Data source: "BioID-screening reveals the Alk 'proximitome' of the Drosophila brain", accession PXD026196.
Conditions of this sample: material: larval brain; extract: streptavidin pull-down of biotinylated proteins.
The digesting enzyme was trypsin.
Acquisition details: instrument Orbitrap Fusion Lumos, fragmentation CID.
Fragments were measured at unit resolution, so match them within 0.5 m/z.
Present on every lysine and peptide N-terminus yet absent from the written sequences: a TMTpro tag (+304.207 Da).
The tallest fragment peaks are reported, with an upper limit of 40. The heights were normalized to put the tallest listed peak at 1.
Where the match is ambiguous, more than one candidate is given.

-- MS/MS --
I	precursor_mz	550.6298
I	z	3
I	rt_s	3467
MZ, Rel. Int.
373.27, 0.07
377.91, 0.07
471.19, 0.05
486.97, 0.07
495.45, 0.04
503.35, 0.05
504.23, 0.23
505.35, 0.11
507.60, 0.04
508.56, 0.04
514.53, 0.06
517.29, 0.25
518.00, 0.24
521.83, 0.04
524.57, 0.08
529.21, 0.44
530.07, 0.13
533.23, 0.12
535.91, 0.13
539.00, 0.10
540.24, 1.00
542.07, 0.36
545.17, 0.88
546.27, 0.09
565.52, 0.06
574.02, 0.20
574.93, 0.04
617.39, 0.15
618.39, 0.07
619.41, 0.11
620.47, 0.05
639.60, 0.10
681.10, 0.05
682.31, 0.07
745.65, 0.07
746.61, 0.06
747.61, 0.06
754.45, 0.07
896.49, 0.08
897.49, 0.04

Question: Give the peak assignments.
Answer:
- y3+ +PTR, 373.27
- y4+ +M, 504.23
- y5+ +L, 617.39
- y6+ +H, 754.45
- y6++, 377.91
- b3+ +SLN, 619.41
- b5+ +YN, 896.49
- b6++ +H, 517.29
- b7++ +L, 574.02
- b8++ +M, 639.60
- y5+ isotope, 618.39
- b3+ isotope, 620.47
- b5+ isotope, 897.49

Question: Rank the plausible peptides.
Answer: SLNYNHLMPTR (confident, 98%)

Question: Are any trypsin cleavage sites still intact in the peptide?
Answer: There are none.

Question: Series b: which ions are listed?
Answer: b3, b5, b6, b7 and b8.

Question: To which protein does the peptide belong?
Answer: 60S ribosomal protein L27 (RpL27, Q9VBN5), residues 74 to 84.

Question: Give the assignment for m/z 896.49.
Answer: The identity of the m/z 896.49 peak is b5+: the first 5 residues (SLNYN), charge 1+.